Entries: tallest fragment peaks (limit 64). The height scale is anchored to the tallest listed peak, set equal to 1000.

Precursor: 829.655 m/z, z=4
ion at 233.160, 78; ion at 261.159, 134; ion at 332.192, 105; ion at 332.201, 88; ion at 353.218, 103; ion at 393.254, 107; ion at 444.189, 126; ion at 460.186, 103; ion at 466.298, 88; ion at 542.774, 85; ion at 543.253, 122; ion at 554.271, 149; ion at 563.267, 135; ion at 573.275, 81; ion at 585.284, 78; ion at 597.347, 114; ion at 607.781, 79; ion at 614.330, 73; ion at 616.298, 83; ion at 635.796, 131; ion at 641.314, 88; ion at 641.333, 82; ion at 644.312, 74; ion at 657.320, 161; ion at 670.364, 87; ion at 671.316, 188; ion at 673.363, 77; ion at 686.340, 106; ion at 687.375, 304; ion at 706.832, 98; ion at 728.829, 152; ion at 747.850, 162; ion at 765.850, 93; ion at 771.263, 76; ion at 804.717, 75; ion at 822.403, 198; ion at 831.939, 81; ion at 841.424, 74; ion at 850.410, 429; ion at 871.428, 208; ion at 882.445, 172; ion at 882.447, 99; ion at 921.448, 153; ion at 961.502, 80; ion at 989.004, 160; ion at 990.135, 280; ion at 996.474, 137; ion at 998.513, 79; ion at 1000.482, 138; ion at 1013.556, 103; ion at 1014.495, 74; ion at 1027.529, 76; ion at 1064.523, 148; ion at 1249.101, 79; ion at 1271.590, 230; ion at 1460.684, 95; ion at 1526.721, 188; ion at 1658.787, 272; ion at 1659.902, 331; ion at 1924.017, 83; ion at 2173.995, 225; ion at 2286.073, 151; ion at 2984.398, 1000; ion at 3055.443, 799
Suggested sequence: FLAPGTAYAHIAMEQAIADSGLSETELSHER
Estimated confidence: 45%
Not ruled out: FLAPGTAYAHIAMEQAIADSGLSETEISHER - 45%
Marked peaks for the leading candidate:
- 2984.398: y28
- 3055.443: y29
- 2173.995: y20
- 871.428: y7
- 822.403: y15++
- 1000.482: y8
- 261.159: b2
- 460.186: int AMEQ
- 765.850: y14++
- 332.201: b3
- 641.333: y5

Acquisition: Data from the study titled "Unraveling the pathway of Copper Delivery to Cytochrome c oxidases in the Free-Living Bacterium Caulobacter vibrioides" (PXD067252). The sample derives from Caulobacter vibrioides NA1000. Protein cleavage by trypsin. The instrument in this experiment was timsTOF Pro.